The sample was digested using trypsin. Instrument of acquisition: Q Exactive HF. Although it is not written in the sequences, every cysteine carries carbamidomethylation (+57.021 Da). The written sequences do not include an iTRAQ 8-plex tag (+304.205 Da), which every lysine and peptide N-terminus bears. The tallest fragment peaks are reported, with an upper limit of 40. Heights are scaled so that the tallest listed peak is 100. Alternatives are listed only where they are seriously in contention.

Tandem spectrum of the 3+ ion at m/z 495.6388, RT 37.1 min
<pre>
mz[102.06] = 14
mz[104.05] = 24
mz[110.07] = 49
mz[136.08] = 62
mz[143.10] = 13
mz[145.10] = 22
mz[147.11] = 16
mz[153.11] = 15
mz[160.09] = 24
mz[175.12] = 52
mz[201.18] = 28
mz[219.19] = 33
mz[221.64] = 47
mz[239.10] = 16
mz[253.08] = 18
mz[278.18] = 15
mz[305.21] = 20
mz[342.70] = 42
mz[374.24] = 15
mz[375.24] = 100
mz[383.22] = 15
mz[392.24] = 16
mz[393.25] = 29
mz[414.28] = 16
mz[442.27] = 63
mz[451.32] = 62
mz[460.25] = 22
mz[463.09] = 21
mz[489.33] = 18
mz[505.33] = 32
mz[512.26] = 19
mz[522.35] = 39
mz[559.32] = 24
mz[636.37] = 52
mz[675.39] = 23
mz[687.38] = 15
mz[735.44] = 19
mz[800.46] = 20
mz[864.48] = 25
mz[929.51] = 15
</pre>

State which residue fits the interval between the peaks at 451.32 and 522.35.
Measured gap 71.03 versus residue mass 71.04: a match to alanine (A).

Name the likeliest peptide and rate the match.
SIMVEVAK, near certain, 99%

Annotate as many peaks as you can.
102.06 (imm(E)) | 104.05 (imm(M)) | 305.21 (intact tag) | 392.24 (b1) | 451.32 (y1) | 505.33 (b2) | 522.35 (y2) | 636.37 (b3) | 735.44 (b4) | 864.48 (b5)
Probably co-isolated: HIELQVLGDR [z=3] - 175.12 (y1) | 460.25 (y4) | 559.32 (y5) | 687.38 (y6) | 800.46 (y7) | 929.51 (y8)